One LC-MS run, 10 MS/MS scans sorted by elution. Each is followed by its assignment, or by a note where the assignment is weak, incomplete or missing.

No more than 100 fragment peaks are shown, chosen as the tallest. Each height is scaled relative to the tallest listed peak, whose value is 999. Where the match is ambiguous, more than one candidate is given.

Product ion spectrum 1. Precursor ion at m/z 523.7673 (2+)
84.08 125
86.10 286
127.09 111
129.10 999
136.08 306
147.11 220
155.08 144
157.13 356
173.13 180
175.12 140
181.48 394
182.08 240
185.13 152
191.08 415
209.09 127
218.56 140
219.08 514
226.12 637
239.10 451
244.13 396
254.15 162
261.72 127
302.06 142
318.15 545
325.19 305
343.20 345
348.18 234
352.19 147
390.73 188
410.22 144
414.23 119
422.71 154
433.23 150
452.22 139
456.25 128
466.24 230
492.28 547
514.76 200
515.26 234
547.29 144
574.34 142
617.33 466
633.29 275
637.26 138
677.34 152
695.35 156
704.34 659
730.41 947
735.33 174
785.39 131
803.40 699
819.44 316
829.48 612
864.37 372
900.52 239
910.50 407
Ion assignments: 182.08: y(1) +Y, 239.10: y(2) +G, 352.19: y(3) +L, 633.29: y(6) +GHS, 704.34: y(7) +A, 803.40: y(8) +V, 244.13: b(2) +DK, 343.20: b(3) +V, 414.23: b(4) +A, 695.35: b(7) +GHS, 348.18: b(7)++, 433.23: b(9)++ +LG, 785.39: y(8)-H2O, 226.12: b(2)-H2O, 325.19: b(3)-H2O, 677.34: b(7)-H2O, 514.76: precursor-H2O++, 515.26: precursor-NH3++, 84.08: imm K-NH3, 86.10: imm L/I, 136.08: imm Y
Proposed peptide: DKVAGHSLGY
Estimated probability: 0.99

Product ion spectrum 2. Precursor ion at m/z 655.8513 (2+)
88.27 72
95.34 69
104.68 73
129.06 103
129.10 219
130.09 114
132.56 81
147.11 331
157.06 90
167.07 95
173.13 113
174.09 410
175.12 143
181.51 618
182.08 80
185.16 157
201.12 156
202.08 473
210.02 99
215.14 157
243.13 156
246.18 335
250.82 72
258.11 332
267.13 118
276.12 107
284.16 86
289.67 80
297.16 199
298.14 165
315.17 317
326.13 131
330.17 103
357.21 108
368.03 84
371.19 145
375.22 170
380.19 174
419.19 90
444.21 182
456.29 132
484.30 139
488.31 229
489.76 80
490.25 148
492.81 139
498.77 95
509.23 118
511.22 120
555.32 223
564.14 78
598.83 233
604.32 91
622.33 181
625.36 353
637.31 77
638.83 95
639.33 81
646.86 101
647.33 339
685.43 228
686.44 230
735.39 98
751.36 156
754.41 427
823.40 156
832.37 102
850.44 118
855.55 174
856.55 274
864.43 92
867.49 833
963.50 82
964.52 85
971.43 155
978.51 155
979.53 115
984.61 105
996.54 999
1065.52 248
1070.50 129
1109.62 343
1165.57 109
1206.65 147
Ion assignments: 147.11: y(1) +K, 246.18: y(2) +V, 375.22: y(3) +E, 488.31: y(4) +I, 625.36: y(5) +H, 754.41: y(6) +E, 867.49: y(7) +L, 996.54: y(8) +E, 498.77: y(8)++, 1109.62: y(9) +L, 555.32: y(9)++, 598.83: y(10)++ +S, 202.08: b(2) +NS, 315.17: b(3) +L, 444.21: b(4) +E, 823.40: b(7) +LEH, 1065.52: b(9) +IE, 129.10: y(1)-H2O, 130.09: y(1)-NH3, 357.21: y(3)-H2O, 978.51: y(8)-H2O, 489.76: y(8)-H2O++, 297.16: b(3)-H2O, 298.14: b(3)-NH3, 174.09: a(2), 647.33: precursor-NH3++, 173.13: int(SL-CO), 201.12: int(SL), 215.14: int(LE-CO), 243.13: int(LE), 330.17: int(SLE), 380.19: int(LEH), 509.23: int(ELEH)
Proposed peptide: NSLELEHIEVK
Estimated probability: 0.99

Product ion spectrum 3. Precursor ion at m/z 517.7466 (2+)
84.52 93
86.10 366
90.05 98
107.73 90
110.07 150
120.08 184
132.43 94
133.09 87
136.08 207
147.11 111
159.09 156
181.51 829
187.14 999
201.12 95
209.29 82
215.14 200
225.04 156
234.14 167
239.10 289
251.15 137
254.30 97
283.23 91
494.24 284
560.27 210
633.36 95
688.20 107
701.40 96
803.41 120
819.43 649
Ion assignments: 147.11: y(1) +K, 234.14: y(2) +S, 560.27: y(4) +YY, 215.14: b(2) +TL, 187.14: a(2), 86.10: imm L/I, 136.08: imm Y
Proposed peptide: TLMEYYSK
Estimated probability: 0.65

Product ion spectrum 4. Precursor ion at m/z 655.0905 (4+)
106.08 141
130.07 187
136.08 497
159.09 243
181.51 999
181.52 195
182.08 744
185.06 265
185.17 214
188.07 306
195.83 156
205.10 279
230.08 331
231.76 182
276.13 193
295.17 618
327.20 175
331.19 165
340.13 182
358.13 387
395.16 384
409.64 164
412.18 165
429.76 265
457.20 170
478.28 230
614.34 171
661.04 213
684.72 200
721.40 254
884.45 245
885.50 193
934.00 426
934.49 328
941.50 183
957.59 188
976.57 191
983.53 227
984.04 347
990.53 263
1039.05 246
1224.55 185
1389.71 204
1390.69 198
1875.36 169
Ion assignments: 182.08: y(1) +Y, 295.17: y(2) +L, 230.08: b(2) +DN, 358.13: b(3) +Q, 457.20: b(4) +V, 934.49: b(8), 340.13: b(3)-H2O, 327.20: int(QVV), 478.28: int(VQLH), 136.08: imm Y, 159.09: imm W
Proposed peptide: DNQVVQLHPSTVLDHKPEWVLY
Estimated probability: 0.90

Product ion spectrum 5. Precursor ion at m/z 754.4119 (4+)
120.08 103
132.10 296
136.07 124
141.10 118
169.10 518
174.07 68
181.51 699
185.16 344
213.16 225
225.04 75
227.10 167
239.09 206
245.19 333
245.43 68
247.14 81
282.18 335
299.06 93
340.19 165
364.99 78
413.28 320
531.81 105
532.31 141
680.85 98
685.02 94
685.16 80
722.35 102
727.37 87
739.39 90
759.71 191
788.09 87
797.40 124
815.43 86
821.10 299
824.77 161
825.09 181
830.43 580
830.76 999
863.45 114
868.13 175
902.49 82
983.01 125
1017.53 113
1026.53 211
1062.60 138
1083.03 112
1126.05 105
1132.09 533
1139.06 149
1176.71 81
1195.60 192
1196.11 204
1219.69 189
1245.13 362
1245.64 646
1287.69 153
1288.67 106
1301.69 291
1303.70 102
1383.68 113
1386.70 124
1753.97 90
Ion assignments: 132.10: y(1) +L, 245.19: y(2) +L, 685.02: y(18)+++, 213.16: b(2) +VL, 413.28: b(4) +LS, 1219.69: b(11), 983.01: b(17)++, 1026.53: b(18)++ +S, 1132.09: b(20)++ +PN, 1245.13: b(22)++ +PE, 830.43: b(22)+++, 1301.69: b(23)++ +I, 868.13: b(23)+++, 1017.53: b(18)-H2O++, 185.16: a(2), 282.18: int(IPA), 340.19: int(PEI), 120.08: imm F, 830.76: b(22)+++ isotope, 1245.64: b(22)++ isotope
Proposed peptide: VLLSLEHGLWAPNLHFHSPNPEIPALL
Estimated probability: 0.90

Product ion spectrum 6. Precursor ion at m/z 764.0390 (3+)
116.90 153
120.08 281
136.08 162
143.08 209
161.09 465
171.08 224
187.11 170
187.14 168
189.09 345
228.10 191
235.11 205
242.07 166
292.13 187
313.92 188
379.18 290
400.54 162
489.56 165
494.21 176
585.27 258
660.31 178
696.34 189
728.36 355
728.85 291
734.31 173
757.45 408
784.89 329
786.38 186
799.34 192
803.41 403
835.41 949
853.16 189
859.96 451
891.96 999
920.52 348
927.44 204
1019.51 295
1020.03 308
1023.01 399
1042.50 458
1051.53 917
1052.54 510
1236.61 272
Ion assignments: 379.18: y(3) +GM[+15.9949]R, 494.21: y(4) +D, 799.34: y(7) +FSA, 927.44: y(8) +K, 728.36: y(13)++, 784.89: y(14)++ +L, 891.96: y(16)++ +LT, 1023.01: y(18)++ +N[+0.9840]F, 1051.53: y(19)++ +G, 189.09: b(2) +ST, 835.41: b(8), 859.96: y(16)-CH4SO++, 1042.50: y(19)-H2O++, 171.08: b(2)-H2O, 228.10: b(3)-H2O, 161.09: a(2), 235.11: int(FS), 120.08: imm F
Proposed peptide: STGN[+0.9840]FLTLTQAIDKFSADGM[+15.9949]R
Estimated probability: 0.85

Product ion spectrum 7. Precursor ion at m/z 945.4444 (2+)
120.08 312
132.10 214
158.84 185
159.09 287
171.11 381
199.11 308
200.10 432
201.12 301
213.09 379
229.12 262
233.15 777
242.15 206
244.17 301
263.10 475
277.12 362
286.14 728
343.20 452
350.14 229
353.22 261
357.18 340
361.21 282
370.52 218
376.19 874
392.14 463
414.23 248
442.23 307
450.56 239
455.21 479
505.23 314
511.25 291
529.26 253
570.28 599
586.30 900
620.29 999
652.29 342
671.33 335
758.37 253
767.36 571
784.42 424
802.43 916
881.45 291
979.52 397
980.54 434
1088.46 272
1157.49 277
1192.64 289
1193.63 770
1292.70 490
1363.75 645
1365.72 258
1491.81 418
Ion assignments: 132.10: y(1) +L, 233.15: y(2) +T, 361.21: y(3) +Q, 802.43: y(8), 263.10: b(2) +FD, 376.19: b(3) +I, 652.29: b(5) +FE, 1088.46: b(9), 343.20: y(3)-H2O, 414.23: y(4)-H2O, 784.42: y(8)-H2O, 286.14: int(SPT), 357.18: int(ASPT), 392.14: int(FED), 442.23: int(PTTAA), 505.23: int(DIFE), 570.28: int(PTTAAQ), 120.08: imm F
Proposed peptide: FDIFEDYASPTTAAQTL
Estimated probability: 0.90

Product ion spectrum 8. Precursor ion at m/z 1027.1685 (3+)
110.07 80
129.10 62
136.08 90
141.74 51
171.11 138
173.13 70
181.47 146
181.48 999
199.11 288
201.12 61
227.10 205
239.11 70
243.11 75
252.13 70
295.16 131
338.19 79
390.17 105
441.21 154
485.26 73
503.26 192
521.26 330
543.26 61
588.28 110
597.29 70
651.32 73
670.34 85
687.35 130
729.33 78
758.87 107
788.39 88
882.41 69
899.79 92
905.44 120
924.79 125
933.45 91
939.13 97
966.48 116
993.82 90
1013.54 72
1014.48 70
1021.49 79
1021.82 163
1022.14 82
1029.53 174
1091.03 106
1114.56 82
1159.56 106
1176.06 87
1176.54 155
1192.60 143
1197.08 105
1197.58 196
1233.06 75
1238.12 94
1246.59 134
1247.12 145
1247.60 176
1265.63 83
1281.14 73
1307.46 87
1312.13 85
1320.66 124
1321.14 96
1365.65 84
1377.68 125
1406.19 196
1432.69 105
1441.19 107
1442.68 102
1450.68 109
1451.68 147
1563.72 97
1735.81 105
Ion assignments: 503.26: y(4), 252.13: y(4)++, 1029.53: y(9), 1192.60: y(10) +Y, 1450.68: y(12) +EE, 1735.81: y(15) +GDL, 1197.08: y(21)++, 1246.59: y(22)++ +V, 1441.19: y(26)++, 199.11: b(2) +TP, 441.21: b(5) +AGN, 588.28: b(6) +F, 687.35: b(7) +V, 788.39: b(8) +T, 1159.56: b(11) +LEE, 758.87: b(15)++, 485.26: y(4)-H2O, 1432.69: y(12)-H2O, 1238.12: y(22)-NH3++, 171.11: a(2), 1021.49: precursor-NH3+++, 110.07: imm H, 136.08: imm Y, 1021.82: precursor-NH3+++ isotope, 1197.58: y(21)++ isotope, 1451.68: y(12) isotope
Proposed peptide: TPAGNFVTLEEGKGDLEEYGQDLLHTVF
Estimated probability: 0.90

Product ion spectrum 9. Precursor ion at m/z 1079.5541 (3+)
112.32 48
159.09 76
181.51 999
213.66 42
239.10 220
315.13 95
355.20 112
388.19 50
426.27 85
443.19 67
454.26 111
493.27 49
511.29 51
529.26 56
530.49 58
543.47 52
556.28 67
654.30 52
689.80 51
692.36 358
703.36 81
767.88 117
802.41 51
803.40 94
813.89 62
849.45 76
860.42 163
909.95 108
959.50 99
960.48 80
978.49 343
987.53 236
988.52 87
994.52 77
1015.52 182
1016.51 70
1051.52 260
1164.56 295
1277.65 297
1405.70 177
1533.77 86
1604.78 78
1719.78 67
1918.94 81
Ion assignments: 239.10: y(2) +GY, 692.36: y(7), 493.27: b(4), 849.45: b(7) +QDL, 978.49: b(8) +E, 1164.56: b(9) +W, 1277.65: b(10) +L, 1405.70: b(11) +Q, 703.36: b(11)++, 1533.77: b(12) +Q, 1604.78: b(13) +A, 860.42: b(14)++ +D, 909.95: b(15)++ +V, 959.50: b(16)++ +V, 802.41: y(8)-H2O, 803.40: y(8)-NH3, 960.48: b(8)-H2O, 315.13: int(QAD), 355.20: int(PSLG), 454.26: int(PSLGV), 159.09: imm W
Proposed peptide: LIHEQDLEWLQQADVVVAEVTQPSLGVGY
Estimated probability: 0.90

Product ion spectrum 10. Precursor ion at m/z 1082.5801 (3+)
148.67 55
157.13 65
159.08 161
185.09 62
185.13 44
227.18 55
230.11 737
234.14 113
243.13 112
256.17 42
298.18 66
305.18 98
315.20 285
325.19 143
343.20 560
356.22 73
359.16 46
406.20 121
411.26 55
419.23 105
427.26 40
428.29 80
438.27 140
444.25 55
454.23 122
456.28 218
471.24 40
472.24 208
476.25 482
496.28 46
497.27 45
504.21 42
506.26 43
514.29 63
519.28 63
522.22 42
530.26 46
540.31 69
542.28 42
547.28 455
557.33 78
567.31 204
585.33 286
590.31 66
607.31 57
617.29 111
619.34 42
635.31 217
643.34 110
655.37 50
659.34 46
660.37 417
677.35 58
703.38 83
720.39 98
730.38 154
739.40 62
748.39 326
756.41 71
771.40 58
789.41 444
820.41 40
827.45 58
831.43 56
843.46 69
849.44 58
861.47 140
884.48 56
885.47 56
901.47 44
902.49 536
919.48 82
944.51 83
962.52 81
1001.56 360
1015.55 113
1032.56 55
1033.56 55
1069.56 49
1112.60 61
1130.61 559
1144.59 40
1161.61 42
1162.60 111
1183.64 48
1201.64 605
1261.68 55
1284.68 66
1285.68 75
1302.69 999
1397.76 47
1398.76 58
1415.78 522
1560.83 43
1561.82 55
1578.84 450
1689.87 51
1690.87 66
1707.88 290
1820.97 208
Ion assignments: 234.14: y(2) +SK, 305.18: y(3) +A, 419.23: y(4) +N, 476.25: y(5) +G, 547.28: y(6) +A, 660.37: y(7) +L, 789.41: y(8) +E, 902.49: y(9) +L, 1001.56: y(10) +V, 1130.61: y(11) +E, 1201.64: y(12) +A, 1302.69: y(13) +T, 1415.78: y(14) +L, 1578.84: y(15) +Y, 1707.88: y(16) +E, 1820.97: y(17) +L, 230.11: y(5)-NH3++, 530.26: y(6)-NH3, 643.34: y(7)-NH3, 771.40: y(8)-H2O, 885.47: y(9)-NH3, 1112.60: y(11)-H2O, 1183.64: y(12)-H2O, 1284.68: y(13)-H2O, 1397.76: y(14)-H2O, 1560.83: y(15)-H2O, 1561.82: y(15)-NH3, 1689.87: y(16)-H2O, 157.13: int(AI-CO), 159.08: int(SA), 185.13: int(AI), 227.18: int(IL), 243.13: int(LE), 256.17: int(AAI), 343.20: int(TAAV), 356.22: int(ILE), 406.20: int(LEY), 427.26: int(AILE), 519.28: int(ILEY), 1285.68: y(13)-H2O isotope, 1398.76: y(14)-H2O isotope, 1690.87: y(16)-H2O isotope
Proposed peptide: HGRVGATAAVYSAAILEYLTAEVLELAGNASK
Estimated probability: 0.98

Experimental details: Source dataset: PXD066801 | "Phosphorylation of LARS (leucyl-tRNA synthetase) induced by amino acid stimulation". The sample was taken from Homo sapiens. The study asks which post-translational modifications leucyl-tRNA synthetase (LARS) acquires when cells are stimulated with amino acids, linked to its lysosomal, mTORC1-activating role. FLAG-tagged LARS expressed in HEK293T cells was affinity-purified after 24 h amino acid starvation or after 1 h amino acid restimulation, and the LARS gel band was analysed for phosphorylation. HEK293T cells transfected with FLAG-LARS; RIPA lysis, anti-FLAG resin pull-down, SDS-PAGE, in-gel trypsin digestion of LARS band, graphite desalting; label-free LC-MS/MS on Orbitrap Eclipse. The sample: strain: HEK293T; material: cells; genotype: overexpression of FLAG-tagged LARS; extract: anti-FLAG affinity purification, in-gel digest of LARS band. Proteins were proteolysed with trypsin. Measured on Orbitrap Eclipse.